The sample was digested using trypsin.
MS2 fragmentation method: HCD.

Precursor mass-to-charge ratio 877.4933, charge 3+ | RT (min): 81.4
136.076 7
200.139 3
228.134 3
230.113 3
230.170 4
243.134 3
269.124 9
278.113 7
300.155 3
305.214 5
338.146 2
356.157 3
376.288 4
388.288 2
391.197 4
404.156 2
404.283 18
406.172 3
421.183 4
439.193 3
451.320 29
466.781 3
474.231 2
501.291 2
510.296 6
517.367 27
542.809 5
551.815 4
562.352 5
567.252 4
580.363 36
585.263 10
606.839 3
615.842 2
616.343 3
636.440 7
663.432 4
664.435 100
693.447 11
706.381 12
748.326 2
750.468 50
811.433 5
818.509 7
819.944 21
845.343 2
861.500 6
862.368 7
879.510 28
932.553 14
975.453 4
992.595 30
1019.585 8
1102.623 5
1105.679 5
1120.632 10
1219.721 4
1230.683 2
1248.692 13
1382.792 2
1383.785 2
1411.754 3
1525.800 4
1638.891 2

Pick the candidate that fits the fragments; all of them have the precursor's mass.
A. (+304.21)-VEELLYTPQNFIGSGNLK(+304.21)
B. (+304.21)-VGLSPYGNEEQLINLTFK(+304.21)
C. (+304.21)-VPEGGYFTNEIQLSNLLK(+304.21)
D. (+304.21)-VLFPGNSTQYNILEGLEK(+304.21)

Answer D: (+304.21)-VLFPGNSTQYNILEGLEK(+304.21). The counts of b and y ions that match are 5 for A, 2 for B, 2 for C and 20 for D.

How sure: 0.99
Explained peaks: 451.320 y1; 580.363 y2; 693.447 y3; 750.468 y4; 879.510 y5; 992.595 y6; 1105.679 y7; 1219.721 y8; 1382.792 y9; 404.283 b1; 517.367 b2; 664.435 b3; 818.509 b5; 932.553 b6; 1019.585 b7; 1120.632 b8; 1248.692 b9; 1411.754 b10; 1525.800 b11; 1638.891 b12; 562.352 y2-H2O; 861.500 y5-H2O; 1102.623 b8-H2O; 1230.683 b9-H2O; 376.288 a1; 636.440 a3; 200.139 int NI-CO; 228.134 int NI; 230.113 int TQ; 243.134 int LE; 269.124 int PGN; 278.113 int YN; 300.155 int LEG; 356.157 int PGNS; 391.197 int YNI; 406.172 int QYN; 585.263 int PGNSTQ; 136.076 immonium Y; 305.214 intact tag; 1383.785 y9 M+1